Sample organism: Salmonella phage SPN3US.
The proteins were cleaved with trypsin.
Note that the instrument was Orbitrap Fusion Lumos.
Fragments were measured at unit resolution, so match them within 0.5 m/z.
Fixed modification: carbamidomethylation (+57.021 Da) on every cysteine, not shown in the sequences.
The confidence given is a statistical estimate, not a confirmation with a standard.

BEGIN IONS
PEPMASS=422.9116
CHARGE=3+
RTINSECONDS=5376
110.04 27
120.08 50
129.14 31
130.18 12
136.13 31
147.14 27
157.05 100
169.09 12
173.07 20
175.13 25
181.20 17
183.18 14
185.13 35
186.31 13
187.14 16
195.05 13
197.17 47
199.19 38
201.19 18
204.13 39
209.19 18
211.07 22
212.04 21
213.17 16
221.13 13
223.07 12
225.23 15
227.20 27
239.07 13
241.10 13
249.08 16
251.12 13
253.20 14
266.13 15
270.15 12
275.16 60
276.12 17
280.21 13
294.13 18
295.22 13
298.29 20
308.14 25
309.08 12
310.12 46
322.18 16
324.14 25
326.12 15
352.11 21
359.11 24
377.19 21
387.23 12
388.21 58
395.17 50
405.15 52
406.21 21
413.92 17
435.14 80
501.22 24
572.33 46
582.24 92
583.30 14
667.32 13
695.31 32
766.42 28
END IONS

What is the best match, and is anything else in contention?
RYDFLALLAGK (0.99)

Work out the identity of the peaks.
147.14 y1
204.13 y2
275.16 y3
388.21 y4
501.22 y5
251.12 y5 2+
572.33 y6
435.14 b3
582.24 b4
695.31 b5
766.42 b6
129.14 a1 or y1-H2O
120.08 imm(F)
136.13 imm(Y)
583.30 b4 M+1